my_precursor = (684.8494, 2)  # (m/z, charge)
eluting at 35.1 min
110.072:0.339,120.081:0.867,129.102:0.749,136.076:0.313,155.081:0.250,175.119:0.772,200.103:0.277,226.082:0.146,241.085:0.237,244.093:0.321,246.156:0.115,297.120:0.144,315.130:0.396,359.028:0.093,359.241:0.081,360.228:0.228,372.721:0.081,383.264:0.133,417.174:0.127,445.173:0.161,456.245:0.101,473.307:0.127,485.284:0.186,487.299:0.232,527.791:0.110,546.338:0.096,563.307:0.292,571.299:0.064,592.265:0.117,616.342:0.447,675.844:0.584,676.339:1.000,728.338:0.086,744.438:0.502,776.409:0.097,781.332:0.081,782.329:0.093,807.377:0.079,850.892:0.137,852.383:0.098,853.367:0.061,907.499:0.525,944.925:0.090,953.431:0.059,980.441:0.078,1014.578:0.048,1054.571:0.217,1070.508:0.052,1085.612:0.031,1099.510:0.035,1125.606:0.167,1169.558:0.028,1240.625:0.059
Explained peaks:
- 120.08: immonium F
- 136.08: immonium Y
- 175.12: y1
- 226.08: b2-H2O
- 244.09: b2
- 246.16: y2
- 297.12: b3-H2O
- 315.13: b3
- 359.24: y3
- 372.72: y6^2
- 445.17: b4-NH3
- 487.30: y4
- 527.79: y8^2
- 563.31: y9^2
- 616.34: y5
- 675.84: precursor-H2O^2
- 676.34: precursor-NH3^2
- 744.44: y6
- 907.50: y7
- 1054.57: y8
- 1125.61: y9
- 1240.63: y10
Putative peptide: QDAFYKEQLAR [99%]
PTMs: none | Calculated monoisotopic mass: 1367.6834 Da | Mass error: +0.6 ppm | Protein's organism: Mus musculus | Precursor neutral mass: 1367.684 Da

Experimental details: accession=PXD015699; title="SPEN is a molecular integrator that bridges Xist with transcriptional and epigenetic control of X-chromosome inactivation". Sampled organism(s): Mus musculus. The sample: material: nuclear extract; extract: GFP-trap immunoprecipitate. Cleavage enzyme: trypsin. Instrument and fragmentation method: Q Exactive HF-X, HCD.